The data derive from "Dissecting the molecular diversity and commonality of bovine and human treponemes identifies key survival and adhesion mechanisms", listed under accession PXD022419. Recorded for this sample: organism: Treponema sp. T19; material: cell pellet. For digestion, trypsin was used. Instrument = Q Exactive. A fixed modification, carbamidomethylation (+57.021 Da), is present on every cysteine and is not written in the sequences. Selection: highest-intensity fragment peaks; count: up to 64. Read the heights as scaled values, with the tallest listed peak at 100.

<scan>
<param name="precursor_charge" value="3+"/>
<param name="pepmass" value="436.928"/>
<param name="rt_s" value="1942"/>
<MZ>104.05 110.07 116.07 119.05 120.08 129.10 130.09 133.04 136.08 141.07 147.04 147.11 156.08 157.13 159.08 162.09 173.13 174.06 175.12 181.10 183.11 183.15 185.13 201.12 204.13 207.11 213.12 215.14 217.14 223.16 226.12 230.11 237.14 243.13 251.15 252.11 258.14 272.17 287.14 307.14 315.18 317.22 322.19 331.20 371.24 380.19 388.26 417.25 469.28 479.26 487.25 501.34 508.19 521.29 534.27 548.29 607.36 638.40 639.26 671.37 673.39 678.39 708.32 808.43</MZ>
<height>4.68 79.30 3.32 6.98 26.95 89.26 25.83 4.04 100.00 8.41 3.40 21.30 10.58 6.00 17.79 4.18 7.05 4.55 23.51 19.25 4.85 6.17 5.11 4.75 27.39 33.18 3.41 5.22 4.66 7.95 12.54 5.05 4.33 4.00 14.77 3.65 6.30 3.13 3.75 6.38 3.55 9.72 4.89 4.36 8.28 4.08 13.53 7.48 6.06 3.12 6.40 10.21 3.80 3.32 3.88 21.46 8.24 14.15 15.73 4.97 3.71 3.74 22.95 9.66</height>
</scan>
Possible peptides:
- ADKTGVVHLAIGK, 99%
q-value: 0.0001; Protein: Large ribosomal subunit protein uL1 (rplA, A0AA87NLR8); Measured neutral mass: 1307.762 Da; Order not fixed by the main ion series: A1-V7
Annotated peaks: y1-H2O at 129.10, immonium H at 110.07, y2 at 204.13, y1-NH3 at 130.09, y1 at 147.11, a2 at 159.08, y6 at 638.40, y4 at 388.26, y5 at 501.34, y3 at 317.22, b8 at 808.43, int(TGV) at 258.14, b7 at 671.37, int(HLA) at 322.19